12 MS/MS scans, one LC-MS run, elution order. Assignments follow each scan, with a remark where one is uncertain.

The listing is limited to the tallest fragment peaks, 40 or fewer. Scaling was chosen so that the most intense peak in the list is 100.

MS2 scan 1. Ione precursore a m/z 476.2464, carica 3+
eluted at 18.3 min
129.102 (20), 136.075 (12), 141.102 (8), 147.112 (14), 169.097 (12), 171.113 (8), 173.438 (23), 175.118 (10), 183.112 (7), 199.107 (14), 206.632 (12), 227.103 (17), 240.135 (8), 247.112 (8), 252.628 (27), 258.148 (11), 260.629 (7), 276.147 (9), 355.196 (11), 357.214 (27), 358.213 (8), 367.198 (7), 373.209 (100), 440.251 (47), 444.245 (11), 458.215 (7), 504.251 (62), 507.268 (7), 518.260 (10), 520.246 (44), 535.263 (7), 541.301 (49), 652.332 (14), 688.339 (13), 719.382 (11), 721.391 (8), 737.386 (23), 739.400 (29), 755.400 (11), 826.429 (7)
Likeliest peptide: KEVM(ox)P(ox)APTPAPEK
P(correct): 0.65
Next best: none
Ions assigned:
147.112 → y1
373.209 → y3
444.245 → y4
541.301 → y5
739.400 → y7
258.148 → b2
357.214 → b3
504.251 → b4
252.628 → b4(2+)
688.339 → b6
129.102 → y1-18
355.196 → y3-18
721.391 → y7-18
240.135 → b2-18
440.251 → b4-64
141.102 → int(AP-28)
169.097 → int(AP)
171.113 → int(PT-28)
199.107 → int(PT)
227.103 → int(PE)
247.112 → int(VM(ox))
367.198 → int(APTP)

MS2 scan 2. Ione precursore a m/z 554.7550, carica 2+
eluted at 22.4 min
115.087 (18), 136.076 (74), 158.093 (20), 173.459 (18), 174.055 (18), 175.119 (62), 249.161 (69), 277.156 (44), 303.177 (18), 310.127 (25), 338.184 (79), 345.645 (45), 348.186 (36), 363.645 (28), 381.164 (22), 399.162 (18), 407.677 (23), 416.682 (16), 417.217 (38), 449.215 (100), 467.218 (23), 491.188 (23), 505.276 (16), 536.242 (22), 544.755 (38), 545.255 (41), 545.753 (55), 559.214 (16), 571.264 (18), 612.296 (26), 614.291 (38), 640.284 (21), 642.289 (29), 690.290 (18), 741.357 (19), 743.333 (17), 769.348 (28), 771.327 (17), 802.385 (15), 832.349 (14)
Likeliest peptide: LYAAAGAEYR with an aluminium ion in place of three protons (+23.958 Da); the site is not settled
P(correct): 0.90
Next best: none
Species: Fusobacterium nucleatum
Ions assigned:
175.119 → y1
338.184 → y2
491.188 → y3
310.127 → y5(2+)
690.290 → y6
345.645 → y6(2+)
381.164 → y7(2+)
832.349 → y8
416.682 → y8(2+)
277.156 → b2
348.186 → b3
771.327 → b8
158.093 → y1-17
407.677 → y8-18(2+)
249.161 → a2
743.333 → a8
545.753 → parent-18(2+)
136.076 → Imm-Y

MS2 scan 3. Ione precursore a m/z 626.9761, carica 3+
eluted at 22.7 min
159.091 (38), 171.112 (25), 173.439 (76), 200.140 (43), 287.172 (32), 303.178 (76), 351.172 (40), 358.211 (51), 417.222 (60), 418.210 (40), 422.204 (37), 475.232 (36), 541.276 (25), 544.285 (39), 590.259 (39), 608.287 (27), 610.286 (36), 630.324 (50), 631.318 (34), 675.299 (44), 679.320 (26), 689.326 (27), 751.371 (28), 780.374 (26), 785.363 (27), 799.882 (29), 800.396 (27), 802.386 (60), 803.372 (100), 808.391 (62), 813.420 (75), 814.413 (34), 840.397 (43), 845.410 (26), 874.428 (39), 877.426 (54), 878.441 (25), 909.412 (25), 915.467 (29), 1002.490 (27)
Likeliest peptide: AKNWRW(diox)QPTAWAGM(ox)K
P(correct): 0.45
Next best: AKNW(diox)RWQPTAWAGM(ox)K (prob. 0.45)
Same sequence; the site is what is uncertain.
Species: Fusobacterium nucleatum
Ions assigned (best match):
351.172 → y3
422.204 → y4
608.287 → y5
679.320 → y6
780.374 → y7
877.426 → y8
840.397 → y13(2+)
200.140 → b2
874.428 → b6
1002.490 → b7
287.172 → y3-64
358.211 → y4-64
544.285 → y5-64
808.391 → y13-64(2+)
541.276 → b8-18(2+)
675.299 → int(NWRW(diox))
159.091 → Imm-W

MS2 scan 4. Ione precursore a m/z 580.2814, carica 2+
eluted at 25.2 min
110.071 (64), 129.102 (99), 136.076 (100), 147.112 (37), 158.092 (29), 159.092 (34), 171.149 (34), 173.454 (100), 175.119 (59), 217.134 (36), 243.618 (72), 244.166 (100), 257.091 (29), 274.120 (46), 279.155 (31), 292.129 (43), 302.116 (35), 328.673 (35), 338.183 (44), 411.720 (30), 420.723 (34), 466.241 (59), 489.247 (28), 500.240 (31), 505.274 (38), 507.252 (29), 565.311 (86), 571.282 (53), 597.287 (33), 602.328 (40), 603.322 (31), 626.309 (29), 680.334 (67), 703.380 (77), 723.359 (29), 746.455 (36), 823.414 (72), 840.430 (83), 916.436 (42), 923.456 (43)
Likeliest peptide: (ac)-NYHTLMNPK
P(correct): 0.80
Next best: none
Ions assigned:
147.112 → y1
244.166 → y2
489.247 → y4
602.328 → y5
703.380 → y6
840.430 → y7
420.723 → y7(2+)
129.102 → y1-18
823.414 → y7-17
411.720 → y7-18(2+)
302.116 → b2-18
292.129 → a2
571.282 → parent-18(2+)
110.071 → Imm-H
136.076 → Imm-Y

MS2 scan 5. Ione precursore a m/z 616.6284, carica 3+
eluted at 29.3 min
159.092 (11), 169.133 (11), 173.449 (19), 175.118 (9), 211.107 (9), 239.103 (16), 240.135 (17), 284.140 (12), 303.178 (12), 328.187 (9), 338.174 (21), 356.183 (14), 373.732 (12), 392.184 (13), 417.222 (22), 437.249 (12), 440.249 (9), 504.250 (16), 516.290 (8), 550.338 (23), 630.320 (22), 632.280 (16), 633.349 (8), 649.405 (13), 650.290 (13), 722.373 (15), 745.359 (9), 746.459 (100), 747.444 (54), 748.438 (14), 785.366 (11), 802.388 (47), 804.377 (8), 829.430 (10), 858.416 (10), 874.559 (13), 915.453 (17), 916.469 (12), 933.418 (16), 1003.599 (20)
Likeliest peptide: KEDPASPWLGDNVNAGR plus a sodium ion in place of a proton (+21.982 Da), site not determined
P(correct): 0.90
Next best: none
Species: Fusobacterium nucleatum
Ions assigned:
175.118 → y1
303.178 → y3
417.222 → y4
516.290 → y5
630.320 → y6
745.359 → y7
802.388 → y8
915.453 → y9
933.418 → b8
785.366 → y8-17
159.092 → Imm-W

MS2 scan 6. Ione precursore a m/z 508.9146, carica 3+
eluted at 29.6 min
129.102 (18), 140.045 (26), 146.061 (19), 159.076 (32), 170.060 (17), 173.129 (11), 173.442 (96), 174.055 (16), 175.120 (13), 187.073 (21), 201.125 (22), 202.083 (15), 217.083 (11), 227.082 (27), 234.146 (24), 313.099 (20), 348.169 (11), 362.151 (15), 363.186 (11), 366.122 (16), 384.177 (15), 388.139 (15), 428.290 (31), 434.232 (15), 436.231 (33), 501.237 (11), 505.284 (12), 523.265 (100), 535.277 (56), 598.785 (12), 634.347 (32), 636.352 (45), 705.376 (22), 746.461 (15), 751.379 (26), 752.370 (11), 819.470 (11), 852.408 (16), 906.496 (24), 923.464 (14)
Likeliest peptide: DASNLTATDISAW(kyn)R
P(correct): 0.90
Next best: none
Modified residues: oxidation to kynurenine on W13
Explained intensity: 32%
Bonds covered: 8 of 13
Species: Fusobacterium nucleatum
Ions assigned:
175.120 → y1
436.231 → y3
523.265 → y4
636.352 → y5
751.379 → y6
923.464 → y8
187.073 → b2
501.237 → b5
348.169 → y2-17
159.076 → a2

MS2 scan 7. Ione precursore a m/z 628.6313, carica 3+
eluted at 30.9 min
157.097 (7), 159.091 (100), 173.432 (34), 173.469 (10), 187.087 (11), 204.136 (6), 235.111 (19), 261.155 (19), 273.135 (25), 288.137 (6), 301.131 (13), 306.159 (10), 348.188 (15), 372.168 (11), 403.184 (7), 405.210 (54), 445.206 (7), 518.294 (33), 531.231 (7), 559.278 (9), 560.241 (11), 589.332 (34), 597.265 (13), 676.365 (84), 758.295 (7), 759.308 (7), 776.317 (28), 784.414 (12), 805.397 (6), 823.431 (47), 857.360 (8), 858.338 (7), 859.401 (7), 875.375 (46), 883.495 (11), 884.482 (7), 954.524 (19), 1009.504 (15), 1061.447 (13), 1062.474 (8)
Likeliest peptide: N(deam)SNKDSEVWFSAIGSGGK
P(correct): 0.60
Next best: NSN(deam)KDSEVWFSAIGSGGK (prob. 0.40)
Same sequence; the site is what is uncertain.
Species: Fusobacterium nucleatum
Ions assigned (best match):
204.136 → y2
261.155 → y3
348.188 → y4
405.210 → y5
518.294 → y6
589.332 → y7
676.365 → y8
823.431 → y9
1009.504 → y10
445.206 → b4
560.241 → b5
776.317 → b7
875.375 → b8
1061.447 → b9
531.231 → b9(2+)
758.295 → b7-18
857.360 → b8-18
858.338 → b8-17
159.091 → Imm-W

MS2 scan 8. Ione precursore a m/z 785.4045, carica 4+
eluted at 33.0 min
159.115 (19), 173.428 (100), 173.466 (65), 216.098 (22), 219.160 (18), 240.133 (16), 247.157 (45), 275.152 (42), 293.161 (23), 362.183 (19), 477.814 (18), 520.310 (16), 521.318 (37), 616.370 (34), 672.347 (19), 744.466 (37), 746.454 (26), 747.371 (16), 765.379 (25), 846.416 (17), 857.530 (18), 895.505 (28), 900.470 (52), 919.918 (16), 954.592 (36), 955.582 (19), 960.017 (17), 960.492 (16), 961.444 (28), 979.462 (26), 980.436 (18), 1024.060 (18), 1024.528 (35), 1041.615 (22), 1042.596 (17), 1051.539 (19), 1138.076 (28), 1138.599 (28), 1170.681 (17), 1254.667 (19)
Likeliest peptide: (carb)-LHSVNNGVDLEEFDKDIESPIKLNLEK
P(correct): 0.35
Next best: none
Ions assigned:
616.370 → y5
744.466 → y6
857.530 → y7
954.592 → y8
1041.615 → y9
521.318 → y9(2+)
1170.681 → y10
1138.076 → y19(2+)
765.379 → b7
979.462 → b9
846.416 → b8-18
961.444 → b9-18
919.918 → b16-17(2+)

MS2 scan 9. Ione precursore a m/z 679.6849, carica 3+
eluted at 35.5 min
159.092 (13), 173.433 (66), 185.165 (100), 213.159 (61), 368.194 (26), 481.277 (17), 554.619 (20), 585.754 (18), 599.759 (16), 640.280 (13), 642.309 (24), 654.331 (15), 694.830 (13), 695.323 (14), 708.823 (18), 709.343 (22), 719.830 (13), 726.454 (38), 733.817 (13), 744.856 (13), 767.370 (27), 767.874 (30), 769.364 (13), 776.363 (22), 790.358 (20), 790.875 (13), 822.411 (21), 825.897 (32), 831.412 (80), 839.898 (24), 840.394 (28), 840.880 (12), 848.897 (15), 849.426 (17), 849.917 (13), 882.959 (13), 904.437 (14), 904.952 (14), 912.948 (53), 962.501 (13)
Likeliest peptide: LVYPEEGSVWLPGAAAIVK, carrying a calcium ion in place of two protons (+37.947 Da) at an undetermined site
P(correct): 0.40
Next best: none
Ions assigned:
726.454 → y8
831.412 → y16(2+)
912.948 → y17(2+)
213.159 → b2
822.411 → y16-18(2+)
904.437 → y17-17(2+)
185.165 → a2
368.194 → int(PGAAA)
481.277 → int(PGAAAI)
159.092 → Imm-W

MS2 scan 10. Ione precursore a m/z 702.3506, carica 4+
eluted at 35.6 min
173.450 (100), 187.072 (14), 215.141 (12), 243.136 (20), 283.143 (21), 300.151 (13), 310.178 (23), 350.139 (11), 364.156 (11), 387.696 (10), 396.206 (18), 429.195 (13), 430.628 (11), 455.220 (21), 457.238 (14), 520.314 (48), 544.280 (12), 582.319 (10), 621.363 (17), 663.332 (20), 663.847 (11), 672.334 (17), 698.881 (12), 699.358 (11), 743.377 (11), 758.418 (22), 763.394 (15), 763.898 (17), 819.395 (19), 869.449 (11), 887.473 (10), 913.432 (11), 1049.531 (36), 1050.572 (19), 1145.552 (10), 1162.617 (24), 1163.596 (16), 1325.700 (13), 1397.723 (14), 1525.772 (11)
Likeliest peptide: GDKK(fo)SQFYGEIEAYLYQHTPLYK
P(correct): 0.65
Next best: GDK(fo)KSQFYGEIEAYLYQHTPLYK (prob. 0.15); (fo)-GDKKSQFYGEIEAYLYQHTPLYK (prob. 0.10)
Same sequence; the site is what is uncertain.
Species: Fusobacterium nucleatum
Ions assigned (best match):
310.178 → y2
520.314 → y4
621.363 → y5
758.418 → y6
1049.531 → y8
1162.617 → y9
1325.700 → y10
1525.772 → y12
763.394 → y12(2+)
663.332 → y16(3+)
457.238 → b4
544.280 → b5
672.334 → b6
819.395 → b7
869.449 → y7-17
283.143 → b3-18
187.072 → int(GE)
215.141 → int(EI-28)
243.136 → int(EI)
763.898 → y12(2+) M+1

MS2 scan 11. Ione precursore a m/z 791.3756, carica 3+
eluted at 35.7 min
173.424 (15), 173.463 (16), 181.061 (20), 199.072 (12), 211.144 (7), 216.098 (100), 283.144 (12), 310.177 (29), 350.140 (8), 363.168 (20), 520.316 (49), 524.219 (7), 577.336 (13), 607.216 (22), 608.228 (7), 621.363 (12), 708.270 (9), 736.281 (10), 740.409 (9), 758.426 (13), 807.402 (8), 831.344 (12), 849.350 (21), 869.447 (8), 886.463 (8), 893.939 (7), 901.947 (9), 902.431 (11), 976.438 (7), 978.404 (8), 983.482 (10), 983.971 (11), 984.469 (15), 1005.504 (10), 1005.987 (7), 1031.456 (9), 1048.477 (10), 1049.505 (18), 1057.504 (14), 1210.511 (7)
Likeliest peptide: SQFYGEIEAYLYQHTPLYK with a sodium ion in place of a proton (+21.982 Da); the site is not settled
P(correct): 0.40
Next best: none
Ions assigned:
310.177 → y2
520.316 → y4
621.363 → y5
758.426 → y6
216.098 → b2
363.168 → b3
1210.511 → b10
740.409 → y6-18
869.447 → y7-17
199.072 → b2-17
211.144 → int(PL)

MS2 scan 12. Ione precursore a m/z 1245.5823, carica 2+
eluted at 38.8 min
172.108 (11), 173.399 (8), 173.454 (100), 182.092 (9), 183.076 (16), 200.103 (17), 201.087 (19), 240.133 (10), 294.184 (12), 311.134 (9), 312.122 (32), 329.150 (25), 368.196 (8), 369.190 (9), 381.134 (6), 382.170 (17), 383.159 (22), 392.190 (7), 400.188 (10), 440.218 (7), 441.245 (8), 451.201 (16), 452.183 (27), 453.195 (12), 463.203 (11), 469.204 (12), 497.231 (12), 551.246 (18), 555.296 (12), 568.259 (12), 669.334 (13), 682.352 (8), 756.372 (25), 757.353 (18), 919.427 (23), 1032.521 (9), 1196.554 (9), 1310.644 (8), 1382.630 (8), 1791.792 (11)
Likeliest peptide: unknown

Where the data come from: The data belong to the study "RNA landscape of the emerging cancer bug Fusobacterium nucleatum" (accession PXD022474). This sample is of Fusobacterium nucleatum subsp. nucleatum ATCC 23726 origin. Conditions of this sample: strain: ATCC 23726. Cleavage enzyme: trypsin. Fragmentation was carried out by HCD, with Orbitrap Fusion as the instrument.